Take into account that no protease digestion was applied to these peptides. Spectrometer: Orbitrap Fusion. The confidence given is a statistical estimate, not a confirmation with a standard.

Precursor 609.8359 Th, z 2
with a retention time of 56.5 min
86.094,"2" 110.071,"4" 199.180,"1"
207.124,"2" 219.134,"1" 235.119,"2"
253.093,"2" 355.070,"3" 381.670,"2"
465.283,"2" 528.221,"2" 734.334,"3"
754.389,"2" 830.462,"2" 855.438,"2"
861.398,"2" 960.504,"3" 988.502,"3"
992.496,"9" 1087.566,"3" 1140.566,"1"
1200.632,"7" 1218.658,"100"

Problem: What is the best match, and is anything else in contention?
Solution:
1) IIHDFQPHVI [confident]

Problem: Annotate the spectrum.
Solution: {"465.283": "y4", "855.438": "y7", "992.496": "y8", "754.389": "b6", "988.502": "b8", "1087.566": "b9", "199.180": "a2", "960.504": "a8", "1218.658": "p", "86.094": "immonium L/I", "110.071": "immonium H"}